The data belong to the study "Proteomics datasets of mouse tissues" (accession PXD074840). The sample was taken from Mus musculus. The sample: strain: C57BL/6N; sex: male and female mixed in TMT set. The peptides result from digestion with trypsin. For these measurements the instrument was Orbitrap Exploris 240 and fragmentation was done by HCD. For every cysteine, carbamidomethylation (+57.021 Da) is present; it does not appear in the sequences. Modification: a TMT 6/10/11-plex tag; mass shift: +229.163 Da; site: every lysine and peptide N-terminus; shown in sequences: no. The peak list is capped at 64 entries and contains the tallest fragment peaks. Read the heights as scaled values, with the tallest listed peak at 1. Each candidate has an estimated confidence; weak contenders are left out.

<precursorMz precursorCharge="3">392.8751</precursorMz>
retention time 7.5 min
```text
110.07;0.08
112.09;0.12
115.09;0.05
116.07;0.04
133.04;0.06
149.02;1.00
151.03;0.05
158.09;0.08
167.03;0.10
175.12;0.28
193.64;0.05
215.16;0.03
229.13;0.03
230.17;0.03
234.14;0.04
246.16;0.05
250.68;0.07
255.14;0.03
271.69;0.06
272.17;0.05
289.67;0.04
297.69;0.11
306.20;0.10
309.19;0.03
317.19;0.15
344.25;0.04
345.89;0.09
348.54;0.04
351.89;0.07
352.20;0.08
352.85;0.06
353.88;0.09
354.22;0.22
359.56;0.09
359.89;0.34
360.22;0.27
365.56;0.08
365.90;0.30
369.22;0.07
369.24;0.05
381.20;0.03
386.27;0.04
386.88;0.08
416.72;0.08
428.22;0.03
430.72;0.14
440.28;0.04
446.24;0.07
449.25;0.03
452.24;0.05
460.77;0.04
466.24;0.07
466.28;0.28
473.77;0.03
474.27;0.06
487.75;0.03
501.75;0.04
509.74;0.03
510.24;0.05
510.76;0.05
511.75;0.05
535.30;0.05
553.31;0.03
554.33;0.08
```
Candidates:
#1 RANCEAAR, 99%
Modified residues: only the fixed ones
Molecular formula: C43[13C]4H82N17[15N]O15S
Monoisotopic mass: 1175.6032 Da
Error: +0.2 ppm
Matched intensity: 22%
Measured neutral mass: 1175.603 Da
Order not shown by the fragments: A2-C4
Fragment annotation:
| m/z | ion |
|---|---|
| 175.12 | y1 +R |
| 246.16 | y2 +A |
| 317.19 | y3 +A |
| 446.24 | y4 +E |
| 386.27 | b1 +R |
| 193.64 | b1 2+ |
| 430.72 | b5 2+ |
| 466.24 | b6 2+ +A |
| 501.75 | b7 2+ +A |
| 158.09 | y1-NH3 |
| 229.13 | y2-NH3 |
| 428.22 | y4-H2O |
| 440.28 | b2-NH3 |
| 554.33 | b3-NH3 |
| 112.09 | Imm-R-NH3 |
| 133.04 | Imm-C(cam) |
| 230.17 | cleaved tag |